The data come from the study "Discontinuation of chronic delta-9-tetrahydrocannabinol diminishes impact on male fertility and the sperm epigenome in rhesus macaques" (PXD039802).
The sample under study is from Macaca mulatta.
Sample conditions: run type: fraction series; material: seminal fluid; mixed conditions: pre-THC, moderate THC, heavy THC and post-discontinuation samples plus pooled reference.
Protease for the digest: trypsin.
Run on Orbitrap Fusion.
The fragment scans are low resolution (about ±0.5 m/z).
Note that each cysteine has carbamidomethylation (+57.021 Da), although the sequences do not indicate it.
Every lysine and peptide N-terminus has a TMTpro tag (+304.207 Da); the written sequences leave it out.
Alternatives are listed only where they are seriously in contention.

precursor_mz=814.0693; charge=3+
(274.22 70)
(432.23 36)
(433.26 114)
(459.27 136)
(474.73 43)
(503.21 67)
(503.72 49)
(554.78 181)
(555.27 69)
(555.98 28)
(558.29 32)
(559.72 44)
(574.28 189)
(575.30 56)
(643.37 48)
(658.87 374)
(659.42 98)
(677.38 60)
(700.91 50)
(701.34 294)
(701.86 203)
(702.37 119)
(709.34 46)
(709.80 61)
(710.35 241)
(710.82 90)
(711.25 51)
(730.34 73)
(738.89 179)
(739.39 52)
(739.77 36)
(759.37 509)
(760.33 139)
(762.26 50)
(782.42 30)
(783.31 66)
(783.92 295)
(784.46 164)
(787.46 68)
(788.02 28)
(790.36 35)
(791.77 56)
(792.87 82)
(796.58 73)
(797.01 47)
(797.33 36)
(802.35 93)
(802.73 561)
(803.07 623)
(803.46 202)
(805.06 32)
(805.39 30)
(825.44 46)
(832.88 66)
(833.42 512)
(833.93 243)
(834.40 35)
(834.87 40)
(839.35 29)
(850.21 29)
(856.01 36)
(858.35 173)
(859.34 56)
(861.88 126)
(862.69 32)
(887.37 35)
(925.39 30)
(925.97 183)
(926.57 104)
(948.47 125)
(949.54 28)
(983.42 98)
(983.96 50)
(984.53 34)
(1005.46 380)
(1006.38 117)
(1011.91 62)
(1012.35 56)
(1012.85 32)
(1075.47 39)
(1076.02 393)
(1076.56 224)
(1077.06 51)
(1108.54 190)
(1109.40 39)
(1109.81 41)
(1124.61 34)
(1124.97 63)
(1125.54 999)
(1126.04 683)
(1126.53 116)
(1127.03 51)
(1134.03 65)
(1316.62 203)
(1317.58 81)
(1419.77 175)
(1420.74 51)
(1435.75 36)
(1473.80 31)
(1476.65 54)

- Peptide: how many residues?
  Residue count: 19.

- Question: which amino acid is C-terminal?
  Arginine, written R.

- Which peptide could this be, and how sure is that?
  - QPLSSM(ox)CPTIM(ox)VGQDGQVR, probability 0.99

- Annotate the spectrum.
  274.22 is y2, 459.27 is y4, 574.28 is y5, 702.37 is y6, 759.37 is y7, 858.35 is y8, 1005.46 is y9, 503.21 is y9^2, 559.72 is y10^2, 1316.62 is y12, 658.87 is y12^2, 1476.65 is y13, 738.89 is y13^2, 856.01 is y15^2, 433.26 is b1, 643.37 is b3, 1435.75 is b10, 803.46 is y14-18^2, 709.34 is b10-18^2, 575.30 is y5 iso1, 760.33 is y7 iso1, 859.34 is y8 iso1, 1006.38 is y9 iso1, 1317.58 is y12 iso1